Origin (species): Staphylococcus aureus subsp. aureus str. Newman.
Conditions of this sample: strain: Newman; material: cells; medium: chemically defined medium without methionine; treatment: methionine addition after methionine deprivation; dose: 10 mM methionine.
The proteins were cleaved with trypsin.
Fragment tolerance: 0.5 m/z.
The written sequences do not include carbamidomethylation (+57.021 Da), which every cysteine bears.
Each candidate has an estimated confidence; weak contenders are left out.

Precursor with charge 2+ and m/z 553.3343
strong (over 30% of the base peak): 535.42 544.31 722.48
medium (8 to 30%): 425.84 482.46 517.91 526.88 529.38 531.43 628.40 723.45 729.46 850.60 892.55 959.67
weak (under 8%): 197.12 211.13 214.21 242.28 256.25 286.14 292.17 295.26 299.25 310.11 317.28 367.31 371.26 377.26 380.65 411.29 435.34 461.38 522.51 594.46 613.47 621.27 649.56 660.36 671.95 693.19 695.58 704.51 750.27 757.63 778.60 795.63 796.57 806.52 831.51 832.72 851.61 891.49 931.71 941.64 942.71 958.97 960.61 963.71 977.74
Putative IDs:
1) AAIKPITTYK [very high]
Formula: C52H88N12O14 | Theoretical neutral mass: 1104.6543 Da | Precursor mass error: -0.2 ppm | Bond coverage: 8 of 9 | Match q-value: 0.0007 | Source protein: 3-isopropylmalate dehydratase small subunit (leuD, A6QIQ6) | Protein positions: 2-11 | Organism: Staphylococcus aureus | Measured neutral mass: 1104.654 Da | Stretches of unproven order: P5-I6
Labelled peaks:
y2 310.11
b4-17 367.31
y3 411.29
y7^2+ 425.84
y8^2+ 482.46
y9^2+ 517.91
parent-18^2+ 544.31
b6 594.46
b7 695.58
y6-18 704.51
y6 722.48
y6 isotope 723.45
b8-18 778.60
b8 796.57
y7 850.60
y7 isotope 851.61
b9 959.67
b9 isotope 960.61
y8 963.71